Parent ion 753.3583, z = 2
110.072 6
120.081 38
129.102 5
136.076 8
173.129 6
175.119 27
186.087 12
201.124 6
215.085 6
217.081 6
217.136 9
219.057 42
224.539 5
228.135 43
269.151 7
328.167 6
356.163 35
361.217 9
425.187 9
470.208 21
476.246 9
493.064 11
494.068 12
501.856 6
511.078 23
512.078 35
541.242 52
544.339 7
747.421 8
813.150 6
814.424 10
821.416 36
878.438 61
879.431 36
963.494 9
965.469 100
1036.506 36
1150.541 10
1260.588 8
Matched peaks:
y1+ 175.119
y3+ 361.217
y4+ 476.246
y7+ 821.416
y8+ 878.438
y9+ 965.469
y10+ 1036.506
y11+ 1150.541
b3+ 356.163
b4+ 470.208
b5+ 541.242
a2+ 215.085
a3+ 328.167
internal NA 186.087
internal TD 217.081
internal IN 228.135
F immonium 120.081
Assignment: C[+39.9949]VINASGPFTDSVR (0.70) or other (0.30)
Observed mass: 1504.702 Da

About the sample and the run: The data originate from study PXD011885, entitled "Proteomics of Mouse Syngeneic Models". The origin of the sample is Mus musculus. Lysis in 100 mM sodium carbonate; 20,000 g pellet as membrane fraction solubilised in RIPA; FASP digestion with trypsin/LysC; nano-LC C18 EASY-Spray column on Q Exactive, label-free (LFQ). Sample conditions: strain: 4T1; tumor type: breast cancer; extract: membrane-enriched fraction. Enzyme: trypsin. MS2 spectra: HCD, acquired on Q Exactive.